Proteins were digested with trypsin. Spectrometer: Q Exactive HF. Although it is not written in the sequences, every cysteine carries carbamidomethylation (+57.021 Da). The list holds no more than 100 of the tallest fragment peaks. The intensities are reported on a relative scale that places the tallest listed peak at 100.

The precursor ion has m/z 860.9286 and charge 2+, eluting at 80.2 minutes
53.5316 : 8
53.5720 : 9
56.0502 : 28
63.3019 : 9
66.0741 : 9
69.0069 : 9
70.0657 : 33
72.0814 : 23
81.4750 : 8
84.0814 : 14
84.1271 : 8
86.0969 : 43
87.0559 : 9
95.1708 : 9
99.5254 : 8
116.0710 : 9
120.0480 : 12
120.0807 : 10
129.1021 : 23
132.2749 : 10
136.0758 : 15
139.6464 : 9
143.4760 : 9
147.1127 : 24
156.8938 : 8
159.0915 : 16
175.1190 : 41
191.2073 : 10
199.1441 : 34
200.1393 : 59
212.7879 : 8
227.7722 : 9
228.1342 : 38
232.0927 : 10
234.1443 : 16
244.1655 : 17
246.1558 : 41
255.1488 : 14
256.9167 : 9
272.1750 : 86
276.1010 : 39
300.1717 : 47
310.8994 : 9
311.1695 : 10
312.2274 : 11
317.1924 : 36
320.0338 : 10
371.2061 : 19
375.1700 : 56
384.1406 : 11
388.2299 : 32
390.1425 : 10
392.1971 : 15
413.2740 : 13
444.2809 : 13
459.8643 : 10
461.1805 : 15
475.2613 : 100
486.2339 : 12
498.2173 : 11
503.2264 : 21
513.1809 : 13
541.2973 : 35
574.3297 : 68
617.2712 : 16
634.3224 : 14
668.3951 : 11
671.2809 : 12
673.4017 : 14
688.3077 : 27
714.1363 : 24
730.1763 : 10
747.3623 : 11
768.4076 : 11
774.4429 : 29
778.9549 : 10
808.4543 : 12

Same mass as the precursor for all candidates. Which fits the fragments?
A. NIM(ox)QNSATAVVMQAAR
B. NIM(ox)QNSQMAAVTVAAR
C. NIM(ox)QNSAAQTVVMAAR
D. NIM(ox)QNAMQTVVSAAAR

D; NIM(ox)QNAMQTVVSAAAR.

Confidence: almost certain
Interpreted peaks:
* 72.0814 = imm. V
* 86.0969 = imm. L/I
* 87.0559 = a(1)
* 175.1190 = y(1)
* 199.1441 = VV internal
* 200.1393 = a(2)
* 228.1342 = b(2)
* 246.1558 = y(2)
* 276.1010 = M(ox)Q internal
* 311.1695 = b(3)-CH4SO
* 317.1924 = y(3)
* 371.2061 = y(4)-NH3
* 375.1700 = b(3)
* 388.2299 = y(4)
* 390.1425 = M(ox)QN internal
* 461.1805 = M(ox)QNA internal
* 475.2613 = y(5)
* 503.2264 = b(4)
* 574.3297 = y(6)
* 617.2712 = b(5)
* 671.2809 = b(6)-NH3
* 673.4017 = y(7)
* 688.3077 = b(6)
* 747.3623 = y(14)^2
* 774.4429 = y(8)